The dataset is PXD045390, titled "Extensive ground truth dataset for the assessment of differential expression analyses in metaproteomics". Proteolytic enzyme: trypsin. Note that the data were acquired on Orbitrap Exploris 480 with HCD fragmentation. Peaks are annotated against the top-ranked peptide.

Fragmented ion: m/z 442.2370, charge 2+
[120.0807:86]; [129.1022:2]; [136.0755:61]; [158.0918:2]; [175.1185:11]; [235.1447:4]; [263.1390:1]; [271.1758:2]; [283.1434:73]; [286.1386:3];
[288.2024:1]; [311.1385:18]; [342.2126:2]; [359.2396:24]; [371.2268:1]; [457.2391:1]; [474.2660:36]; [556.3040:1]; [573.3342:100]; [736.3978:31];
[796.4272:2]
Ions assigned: [(175.12, "y_1 +R"), (288.20, "y_2 +I"), (359.24, "y_3 +A"), (474.27, "y_4 +D"), (573.33, "y_5 +V"), (736.40, "y_6 +Y"), (311.14, "b_2 +FY"), (158.09, "y_1-17"), (271.18, "y_2-17"), (342.21, "y_3-17"), (457.24, "y_4-17"), (556.30, "y_5-17"), (283.14, "a_2"), (235.14, "YV-28 internal"), (263.14, "YV internal"), (286.14, "VDA internal"), (120.08, "imm(F)"), (136.08, "imm(Y)")]
Rank 1: FYVDAIR
Est. probability: 99%
Modifications: none; Mass error: -0.6 ppm; Explained intensity: 99%; Neutral mass: 882.459 Da